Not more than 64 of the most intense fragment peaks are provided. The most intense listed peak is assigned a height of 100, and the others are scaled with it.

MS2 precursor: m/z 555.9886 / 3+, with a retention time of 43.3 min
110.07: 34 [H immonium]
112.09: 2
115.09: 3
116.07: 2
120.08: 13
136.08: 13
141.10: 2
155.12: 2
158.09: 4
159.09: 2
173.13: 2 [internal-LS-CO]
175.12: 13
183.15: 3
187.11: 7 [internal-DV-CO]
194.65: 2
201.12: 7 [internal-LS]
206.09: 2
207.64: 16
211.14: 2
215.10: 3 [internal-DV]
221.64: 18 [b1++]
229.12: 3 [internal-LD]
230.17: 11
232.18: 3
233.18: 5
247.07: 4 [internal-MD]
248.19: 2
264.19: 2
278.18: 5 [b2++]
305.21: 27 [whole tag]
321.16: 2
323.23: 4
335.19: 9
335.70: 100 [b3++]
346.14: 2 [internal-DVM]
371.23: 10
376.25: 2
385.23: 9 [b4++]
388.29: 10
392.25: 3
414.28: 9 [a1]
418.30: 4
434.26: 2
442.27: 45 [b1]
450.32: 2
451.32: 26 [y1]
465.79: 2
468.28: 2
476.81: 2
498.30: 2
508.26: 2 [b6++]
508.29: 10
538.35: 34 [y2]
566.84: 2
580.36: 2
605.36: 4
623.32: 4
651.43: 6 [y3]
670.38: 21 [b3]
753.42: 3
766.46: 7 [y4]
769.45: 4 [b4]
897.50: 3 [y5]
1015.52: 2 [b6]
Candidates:
* (tmtpro)-HLDVMDLSK(tmtpro): 99%
Elemental formula: C61[13C]14H126N14[15N]4O21S
Mass error: +1.4 ppm
Precursor neutral mass: 1664.944 Da
Order taken from the database: none

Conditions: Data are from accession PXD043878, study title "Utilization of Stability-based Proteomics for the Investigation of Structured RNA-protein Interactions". The sample comes from Homo sapiens. Digestion: trypsin. Mass spectrometer: Orbitrap Exploris 480. Fragmentation method: HCD.